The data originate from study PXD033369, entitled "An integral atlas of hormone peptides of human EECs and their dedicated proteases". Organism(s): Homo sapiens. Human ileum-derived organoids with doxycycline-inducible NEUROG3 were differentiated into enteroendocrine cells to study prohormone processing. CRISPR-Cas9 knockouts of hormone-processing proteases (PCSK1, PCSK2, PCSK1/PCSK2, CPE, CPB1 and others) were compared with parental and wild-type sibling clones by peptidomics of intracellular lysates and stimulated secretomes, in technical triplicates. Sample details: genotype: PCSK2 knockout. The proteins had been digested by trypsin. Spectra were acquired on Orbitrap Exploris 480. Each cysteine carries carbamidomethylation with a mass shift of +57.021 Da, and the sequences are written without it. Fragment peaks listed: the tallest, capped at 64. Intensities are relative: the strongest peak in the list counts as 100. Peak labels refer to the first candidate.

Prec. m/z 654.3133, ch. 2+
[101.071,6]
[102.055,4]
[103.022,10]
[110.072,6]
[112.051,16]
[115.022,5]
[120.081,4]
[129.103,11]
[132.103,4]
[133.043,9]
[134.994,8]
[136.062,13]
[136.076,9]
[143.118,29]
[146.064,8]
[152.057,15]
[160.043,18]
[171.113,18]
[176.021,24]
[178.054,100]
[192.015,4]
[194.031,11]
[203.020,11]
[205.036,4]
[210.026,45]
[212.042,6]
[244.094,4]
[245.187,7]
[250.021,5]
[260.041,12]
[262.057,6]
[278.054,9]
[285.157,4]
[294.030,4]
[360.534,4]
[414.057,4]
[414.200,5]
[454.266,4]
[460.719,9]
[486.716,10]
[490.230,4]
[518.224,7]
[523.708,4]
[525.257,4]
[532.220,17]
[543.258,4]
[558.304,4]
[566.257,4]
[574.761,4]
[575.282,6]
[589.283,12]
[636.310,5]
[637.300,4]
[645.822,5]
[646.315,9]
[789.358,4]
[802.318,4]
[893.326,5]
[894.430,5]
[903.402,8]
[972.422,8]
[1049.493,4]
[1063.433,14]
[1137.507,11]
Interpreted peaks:
y1 +L 132.103
y2 +L 245.187
y9 1137.507
b2 +AV 171.113
b3 +N 285.157
b4 +E 414.200
b7 +KSC 789.358
b8 +N 903.402
b9 +C 1063.433
b9(2+) 532.220
b9-NH3(2+) 523.708
a2 143.118
imm. E 102.055
imm. C(cam) 133.043
Best candidate: AVNEKSCNCLL, 0.99
PTMs: only the fixed ones | Mass error: +8.5 ppm | Matched intensity: 22% | Bonds covered: 7 of 10 | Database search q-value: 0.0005 | Species: Homo sapiens | Precursor neutral mass: 1306.612 Da | Cleavage: one end was not made by the enzyme | Order taken from the database: A1-V2, K5-C7